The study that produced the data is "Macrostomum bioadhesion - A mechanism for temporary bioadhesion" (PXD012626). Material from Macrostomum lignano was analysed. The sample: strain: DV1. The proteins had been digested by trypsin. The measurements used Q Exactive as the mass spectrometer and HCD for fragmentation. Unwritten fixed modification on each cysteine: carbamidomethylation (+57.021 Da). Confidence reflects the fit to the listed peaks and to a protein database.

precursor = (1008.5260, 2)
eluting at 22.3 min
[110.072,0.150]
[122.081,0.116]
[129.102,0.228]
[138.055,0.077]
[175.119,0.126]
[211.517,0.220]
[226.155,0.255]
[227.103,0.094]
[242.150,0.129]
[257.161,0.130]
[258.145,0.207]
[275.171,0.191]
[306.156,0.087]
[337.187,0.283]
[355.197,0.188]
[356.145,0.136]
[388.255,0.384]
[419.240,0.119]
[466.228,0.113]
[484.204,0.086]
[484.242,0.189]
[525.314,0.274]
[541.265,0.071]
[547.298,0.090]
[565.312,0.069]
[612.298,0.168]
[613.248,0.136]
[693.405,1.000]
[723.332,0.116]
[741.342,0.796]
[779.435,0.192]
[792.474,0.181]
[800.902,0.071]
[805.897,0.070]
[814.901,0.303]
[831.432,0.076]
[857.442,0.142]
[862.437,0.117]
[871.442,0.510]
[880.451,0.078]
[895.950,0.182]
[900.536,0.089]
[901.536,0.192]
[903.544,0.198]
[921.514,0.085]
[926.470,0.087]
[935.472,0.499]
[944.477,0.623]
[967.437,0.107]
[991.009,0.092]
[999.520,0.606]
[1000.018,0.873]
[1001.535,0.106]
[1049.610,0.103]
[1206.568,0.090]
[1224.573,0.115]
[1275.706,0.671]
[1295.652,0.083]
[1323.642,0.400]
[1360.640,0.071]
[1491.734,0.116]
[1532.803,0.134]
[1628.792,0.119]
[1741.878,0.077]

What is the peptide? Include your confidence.
KPEEGAEPEKEVPAHLQK
Confidence: secure, 99%

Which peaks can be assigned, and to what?
693.405: y6
1000.018: precursor-17^2
741.342: b7
1275.706: y11
944.477: y17^2
999.520: precursor-18^2
871.442: b16^2
935.472: b17^2
1323.642: b12
388.255: y3
814.901: b15^2
337.187: b3-18
525.314: y4
226.155: b2
129.102: y1-18
258.145: y2-17
275.171: y2
484.242: b4
355.197: b3
895.950: y16^2
792.474: y7
612.298: b6
110.072: imm H
613.248: int PEEGAE
356.145: int PEE
1532.803: y14
257.161: y2-18
242.150: int LQ
1628.792: b15
419.240: int PAHL
862.437: b16-18^2
1491.734: b14
723.332: b7-18
1224.573: b11
466.228: b4-18
967.437: b9
1049.610: y9
227.103: int PE
547.298: int PAHLQ
1206.568: b11-18
306.156: int PAH
926.470: b17-18^2
484.204: int PEEGA
921.514: y8
1295.652: a12
1741.878: b16
831.432: y15^2
541.265: b5
805.897: b15-18^2